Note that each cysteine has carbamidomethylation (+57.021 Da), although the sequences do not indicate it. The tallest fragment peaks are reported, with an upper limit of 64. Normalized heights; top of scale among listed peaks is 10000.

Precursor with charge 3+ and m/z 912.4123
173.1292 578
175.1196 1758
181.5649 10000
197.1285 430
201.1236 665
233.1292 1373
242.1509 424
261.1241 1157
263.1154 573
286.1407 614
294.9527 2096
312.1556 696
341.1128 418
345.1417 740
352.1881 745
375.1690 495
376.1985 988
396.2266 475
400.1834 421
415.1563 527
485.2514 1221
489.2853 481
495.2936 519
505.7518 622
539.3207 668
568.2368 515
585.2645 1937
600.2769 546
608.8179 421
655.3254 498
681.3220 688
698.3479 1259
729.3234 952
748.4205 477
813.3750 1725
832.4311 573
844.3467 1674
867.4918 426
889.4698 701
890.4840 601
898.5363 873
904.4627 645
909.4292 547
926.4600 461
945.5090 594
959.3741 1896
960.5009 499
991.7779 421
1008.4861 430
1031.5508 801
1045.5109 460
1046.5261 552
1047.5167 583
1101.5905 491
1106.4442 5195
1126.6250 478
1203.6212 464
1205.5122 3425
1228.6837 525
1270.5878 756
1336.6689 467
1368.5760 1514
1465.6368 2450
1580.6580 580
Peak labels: y1 (175.1196), internal-PY-CO (233.1292), internal-PY (261.1241), b2 (286.1407), internal-TEN (345.1417), internal-NPY (375.1690), b3 (400.1834), internal-DNNA (415.1563), y3 (485.2514), b5-NH3 (568.2368), b5 (585.2645), y4 (600.2769), b6-NH3 (681.3220), b6 (698.3479), y5 (729.3234), b7 (813.3750), y6 (844.3467), b8-NH3 (909.4292), b8 (926.4600), y7 (959.3741), y8 (1106.4442), y9 (1205.5122), b11 (1270.5878), y10 (1368.5760), y11 (1465.6368)
Putative peptide: K(ac)DNNAIDITENPYVFDDEDFYR 85%; (ac)-KDNNAIDITENPYVFDDEDFYR 10%
Error: +4.2 ppm; Bond coverage: 16 of 21; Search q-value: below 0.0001; From protein: Protein BFR2 (BFR2, Q06631); Location: 394-415; Precursor neutral mass: 2734.215 Da; Residues whose order the peaks leave open: K1-D2, N4-A5, T9-N11, F20-Y21

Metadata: The sample comes from Saccharomyces cerevisiae. The sample: material: cells; medium: medium lacking leucine and uracil. The sample was digested using trypsin. Instrument: Orbitrap Eclipse, HCD.